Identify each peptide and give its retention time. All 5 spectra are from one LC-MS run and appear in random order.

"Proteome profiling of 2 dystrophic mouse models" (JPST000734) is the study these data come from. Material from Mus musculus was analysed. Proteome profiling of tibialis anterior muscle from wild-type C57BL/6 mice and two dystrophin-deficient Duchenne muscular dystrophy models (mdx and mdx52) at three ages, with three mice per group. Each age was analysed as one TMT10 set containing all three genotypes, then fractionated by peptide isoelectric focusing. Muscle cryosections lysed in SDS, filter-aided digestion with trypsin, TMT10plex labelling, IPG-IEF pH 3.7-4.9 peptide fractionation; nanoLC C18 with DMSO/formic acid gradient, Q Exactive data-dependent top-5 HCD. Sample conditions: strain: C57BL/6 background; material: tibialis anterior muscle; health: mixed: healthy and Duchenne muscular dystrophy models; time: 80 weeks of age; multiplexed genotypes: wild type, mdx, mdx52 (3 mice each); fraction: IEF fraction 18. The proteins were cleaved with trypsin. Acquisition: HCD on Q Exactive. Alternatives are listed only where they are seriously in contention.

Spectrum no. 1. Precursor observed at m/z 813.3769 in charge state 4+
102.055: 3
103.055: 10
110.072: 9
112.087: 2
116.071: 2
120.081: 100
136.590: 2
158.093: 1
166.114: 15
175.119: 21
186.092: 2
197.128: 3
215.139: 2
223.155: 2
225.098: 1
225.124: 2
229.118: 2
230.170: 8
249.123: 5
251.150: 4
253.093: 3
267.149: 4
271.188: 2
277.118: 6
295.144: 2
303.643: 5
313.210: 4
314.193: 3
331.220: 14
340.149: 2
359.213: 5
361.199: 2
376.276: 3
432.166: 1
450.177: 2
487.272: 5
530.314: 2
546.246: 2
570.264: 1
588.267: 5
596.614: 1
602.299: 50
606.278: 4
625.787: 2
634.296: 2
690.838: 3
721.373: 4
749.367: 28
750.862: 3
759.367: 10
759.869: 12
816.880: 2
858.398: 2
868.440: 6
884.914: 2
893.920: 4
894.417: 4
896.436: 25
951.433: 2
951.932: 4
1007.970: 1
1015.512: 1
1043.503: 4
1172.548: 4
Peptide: [TMT6plex]-EQDFFFELDAM[Oxidation]DHLQSFIADC[Carbamidomethyl]DRR - firm
Assignments:
102.055: 3 Imm-E
103.055: 10 ?
110.072: 9 Imm-H
112.087: 2 Imm-R-17
116.071: 2 ?
120.081: 100 Imm-F
136.590: 2 ?
158.093: 1 y1-17
166.114: 15 y2(2+)
175.119: 21 y1
186.092: 2 ?
197.128: 3 ?
215.139: 2 ?
223.155: 2 HL-28 internal
225.098: 1 DH-28 internal
225.124: 2 ?
229.118: 2 LD internal
230.170: 8 cleaved tag
249.123: 5 FE-28 internal
251.150: 4 HL internal
253.093: 3 DH internal
267.149: 4 FF-28 internal
271.188: 2 ?
277.118: 6 FE internal
295.144: 2 FF internal
303.643: 5 y4(2+)
313.210: 4 y2-18
314.193: 3 y2-17
331.220: 14 y2
340.149: 2 ?
359.213: 5 b1
361.199: 2 ?
376.276: 3 ?
432.166: 1 C[Carbamidomethyl]DR internal
450.177: 2 ?
487.272: 5 b2
530.314: 2 ?
546.246: 2 ?
570.264: 1 y9(2+)
588.267: 5 y4-18
596.614: 1 ?
602.299: 50 b3
606.278: 4 y4
625.787: 2 y10-17(2+)
634.296: 2 y10(2+)
690.838: 3 y11(2+)
721.373: 4 a4
749.367: 28 b4
750.862: 3 y12-17(2+)
759.367: 10 y12(2+)
759.869: 12 y12(2+) M+1
816.880: 2 y13(2+)
858.398: 2 ?
868.440: 6 a5
884.914: 2 ?
893.920: 4 ?
894.417: 4 ?
896.436: 25 b5
951.433: 2 ?
951.932: 4 ?
1007.970: 1 ?
1015.512: 1 a6
1043.503: 4 b6
1172.548: 4 b7
Retention time: 55.7 min

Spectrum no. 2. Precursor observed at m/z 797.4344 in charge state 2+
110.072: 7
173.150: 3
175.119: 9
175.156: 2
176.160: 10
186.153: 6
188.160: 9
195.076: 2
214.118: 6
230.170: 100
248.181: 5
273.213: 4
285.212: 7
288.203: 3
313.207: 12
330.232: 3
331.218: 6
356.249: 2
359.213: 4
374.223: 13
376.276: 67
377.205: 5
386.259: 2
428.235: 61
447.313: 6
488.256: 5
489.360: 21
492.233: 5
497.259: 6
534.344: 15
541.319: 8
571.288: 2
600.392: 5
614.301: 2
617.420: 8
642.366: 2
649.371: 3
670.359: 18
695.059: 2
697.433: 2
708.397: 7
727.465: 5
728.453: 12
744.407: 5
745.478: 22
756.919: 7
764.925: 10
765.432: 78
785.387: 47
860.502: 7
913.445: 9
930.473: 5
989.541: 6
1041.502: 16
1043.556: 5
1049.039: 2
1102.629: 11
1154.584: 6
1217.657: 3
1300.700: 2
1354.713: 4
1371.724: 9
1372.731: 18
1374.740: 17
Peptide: [TMT6plex]-M[Oxidation]DLEDQQIK[TMT6plex] - firm
Assignments:
110.072: 7 ?
173.150: 3 ?
175.119: 9 ?
175.156: 2 ?
176.160: 10 ?
186.153: 6 ?
188.160: 9 ?
195.076: 2 ?
214.118: 6 ?
230.170: 100 cleaved tag
248.181: 5 ?
273.213: 4 ?
285.212: 7 ?
288.203: 3 ?
313.207: 12 ?
330.232: 3 ?
331.218: 6 ?
356.249: 2 ?
359.213: 4 ?
374.223: 13 ?
376.276: 67 y1
377.205: 5 b1
386.259: 2 ?
428.235: 61 b2-64
447.313: 6 ?
488.256: 5 ?
489.360: 21 y2
492.233: 5 b2
497.259: 6 ?
534.344: 15 ?
541.319: 8 b3-64
571.288: 2 ?
600.392: 5 y3-17
614.301: 2 ?
617.420: 8 y3
642.366: 2 ?
649.371: 3 ?
670.359: 18 b4-64
695.059: 2 ?
697.433: 2 ?
708.397: 7 ?
727.465: 5 y4-18
728.453: 12 y4-17
744.407: 5 ?
745.478: 22 y4
756.919: 7 ?
764.925: 10 ?
765.432: 78 precursor-64(2+)
785.387: 47 b5-64
860.502: 7 y5
913.445: 9 b6-64
930.473: 5 ?
989.541: 6 y6
1041.502: 16 b7-64
1043.556: 5 ?
1049.039: 2 ?
1102.629: 11 y7
1154.584: 6 b8-64
1217.657: 3 y8
1300.700: 2 ?
1354.713: 4 ?
1371.724: 9 ?
1372.731: 18 ?
1374.740: 17 ?
Retention time: 33.8 min

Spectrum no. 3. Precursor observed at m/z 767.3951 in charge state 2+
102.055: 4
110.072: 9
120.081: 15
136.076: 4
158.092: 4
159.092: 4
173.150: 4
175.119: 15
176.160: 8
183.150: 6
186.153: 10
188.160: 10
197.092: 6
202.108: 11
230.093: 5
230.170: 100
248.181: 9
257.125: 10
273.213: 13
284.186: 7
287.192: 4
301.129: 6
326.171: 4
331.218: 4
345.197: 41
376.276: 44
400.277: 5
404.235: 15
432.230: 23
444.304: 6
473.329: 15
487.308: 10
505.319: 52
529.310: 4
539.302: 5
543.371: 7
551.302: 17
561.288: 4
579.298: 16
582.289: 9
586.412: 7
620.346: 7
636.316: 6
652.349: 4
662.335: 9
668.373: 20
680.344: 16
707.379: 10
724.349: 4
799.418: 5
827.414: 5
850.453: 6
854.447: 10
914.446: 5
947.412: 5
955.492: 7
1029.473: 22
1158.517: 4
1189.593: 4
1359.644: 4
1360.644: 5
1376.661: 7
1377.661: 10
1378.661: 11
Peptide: [TMT6plex]-DSFTFSDEK[TMT6plex] - firm
Assignments:
102.055: 4 Imm-E
110.072: 9 ?
120.081: 15 Imm-F
136.076: 4 ?
158.092: 4 ?
159.092: 4 ?
173.150: 4 ?
175.119: 15 ?
176.160: 8 ?
183.150: 6 ?
186.153: 10 ?
188.160: 10 ?
197.092: 6 ?
202.108: 11 ?
230.093: 5 ?
230.170: 100 cleaved tag
248.181: 9 ?
257.125: 10 ?
273.213: 13 ?
284.186: 7 ?
287.192: 4 ?
301.129: 6 ?
326.171: 4 ?
331.218: 4 ?
345.197: 41 b1
376.276: 44 y1
400.277: 5 ?
404.235: 15 a2
432.230: 23 b2
444.304: 6 ?
473.329: 15 ?
487.308: 10 y2-18
505.319: 52 y2
529.310: 4 ?
539.302: 5 ?
543.371: 7 ?
551.302: 17 a3
561.288: 4 b3-18
579.298: 16 b3
582.289: 9 ?
586.412: 7 ?
620.346: 7 y3
636.316: 6 ?
652.349: 4 a4
662.335: 9 b4-18
668.373: 20 ?
680.344: 16 b4
707.379: 10 y4
724.349: 4 ?
799.418: 5 a5
827.414: 5 b5
850.453: 6 ?
854.447: 10 y5
914.446: 5 b6
947.412: 5 ?
955.492: 7 y6
1029.473: 22 b7
1158.517: 4 b8
1189.593: 4 y8
1359.644: 4 ?
1360.644: 5 ?
1376.661: 7 ?
1377.661: 10 ?
1378.661: 11 ?
Retention time: 42.0 min

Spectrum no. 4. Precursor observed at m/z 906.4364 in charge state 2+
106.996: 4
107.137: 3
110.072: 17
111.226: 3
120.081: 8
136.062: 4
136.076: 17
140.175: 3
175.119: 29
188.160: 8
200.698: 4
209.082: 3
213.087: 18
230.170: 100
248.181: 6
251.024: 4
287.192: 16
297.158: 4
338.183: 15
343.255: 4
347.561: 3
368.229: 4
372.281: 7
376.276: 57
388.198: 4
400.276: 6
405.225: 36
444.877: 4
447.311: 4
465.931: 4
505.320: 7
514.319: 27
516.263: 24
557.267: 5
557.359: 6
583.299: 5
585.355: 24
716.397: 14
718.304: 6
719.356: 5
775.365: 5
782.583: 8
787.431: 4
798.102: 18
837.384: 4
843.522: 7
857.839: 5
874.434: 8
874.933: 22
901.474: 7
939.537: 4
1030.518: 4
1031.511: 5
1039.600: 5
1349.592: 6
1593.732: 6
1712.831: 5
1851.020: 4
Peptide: [TMT6plex]-GLNAMANETPDFM[Oxidation]R - firm
Assignments:
106.996: 4 ?
107.137: 3 ?
110.072: 17 ?
111.226: 3 ?
120.081: 8 Imm-F
136.062: 4 ?
136.076: 17 ?
140.175: 3 ?
175.119: 29 y1
188.160: 8 ?
200.698: 4 ?
209.082: 3 ?
213.087: 18 ?
230.170: 100 cleaved tag
248.181: 6 ?
251.024: 4 ?
287.192: 16 b1
297.158: 4 ?
338.183: 15 ?
343.255: 4 ?
347.561: 3 ?
368.229: 4 ?
372.281: 7 a2
376.276: 57 ?
388.198: 4 ?
400.276: 6 b2
405.225: 36 y3-64
444.877: 4 ?
447.311: 4 ?
465.931: 4 ?
505.320: 7 ?
514.319: 27 b3
516.263: 24 ?
557.267: 5 ?
557.359: 6 a4
583.299: 5 ?
585.355: 24 b4
716.397: 14 b5
718.304: 6 ?
719.356: 5 ?
775.365: 5 ?
782.583: 8 ?
787.431: 4 b6
798.102: 18 ?
837.384: 4 ?
843.522: 7 ?
857.839: 5 ?
874.434: 8 precursor-64(2+)
874.933: 22 ?
901.474: 7 b7
939.537: 4 ?
1030.518: 4 b8
1031.511: 5 ?
1039.600: 5 ?
1349.592: 6 ?
1593.732: 6 ?
1712.831: 5 ?
1851.020: 4 ?
Retention time: 42.5 min

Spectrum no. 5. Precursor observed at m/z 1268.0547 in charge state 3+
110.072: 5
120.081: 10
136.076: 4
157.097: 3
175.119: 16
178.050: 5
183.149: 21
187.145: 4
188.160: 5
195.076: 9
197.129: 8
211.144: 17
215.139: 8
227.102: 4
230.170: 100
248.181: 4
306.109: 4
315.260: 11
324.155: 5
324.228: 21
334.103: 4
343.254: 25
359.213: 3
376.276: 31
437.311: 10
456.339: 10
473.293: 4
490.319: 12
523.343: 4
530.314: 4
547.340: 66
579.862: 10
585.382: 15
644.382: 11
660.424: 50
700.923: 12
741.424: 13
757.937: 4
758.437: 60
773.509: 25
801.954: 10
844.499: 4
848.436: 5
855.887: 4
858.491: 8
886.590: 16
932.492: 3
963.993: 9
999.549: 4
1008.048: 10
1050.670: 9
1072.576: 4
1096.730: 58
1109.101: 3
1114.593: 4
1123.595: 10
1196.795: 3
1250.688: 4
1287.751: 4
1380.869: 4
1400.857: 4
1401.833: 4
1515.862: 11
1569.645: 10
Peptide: [TMT6plex]-LLESK[TMT6plex]EELDSLM[Oxidation]TDETIANVPILILGNK[TMT6plex] - firm
Assignments:
110.072: 5 ?
120.081: 10 ?
136.076: 4 ?
157.097: 3 ?
175.119: 16 ?
178.050: 5 ?
183.149: 21 PI-28 internal
187.145: 4 TI-28 internal
188.160: 5 ?
195.076: 9 ?
197.129: 8 VP internal
211.144: 17 PI internal
215.139: 8 TI internal
227.102: 4 ?
230.170: 100 cleaved tag
248.181: 4 ?
306.109: 4 ?
315.260: 11 a1
324.155: 5 ?
324.228: 21 PIL internal
334.103: 4 ?
343.254: 25 b1
359.213: 3 ?
376.276: 31 y1
437.311: 10 PILI internal
456.339: 10 b2
473.293: 4 y2-17
490.319: 12 y2
523.343: 4 ?
530.314: 4 y3-17
547.340: 66 y3
579.862: 10 b6(2+)
585.382: 15 b3
644.382: 11 b7(2+)
660.424: 50 y4
700.923: 12 b8(2+)
741.424: 13 ?
757.937: 4 ?
758.437: 60 b9(2+)
773.509: 25 y5
801.954: 10 b10(2+)
844.499: 4 ?
848.436: 5 ?
855.887: 4 ?
858.491: 8 b11(2+)
886.590: 16 y6
932.492: 3 ?
963.993: 9 ?
999.549: 4 ?
1008.048: 10 ?
1050.670: 9 ?
1072.576: 4 ?
1096.730: 58 y8
1109.101: 3 ?
1114.593: 4 ?
1123.595: 10 ?
1196.795: 3 ?
1250.688: 4 ?
1287.751: 4 b7
1380.869: 4 y11
1400.857: 4 ?
1401.833: 4 ?
1515.862: 11 b9
1569.645: 10 ?
Retention time: 59.7 min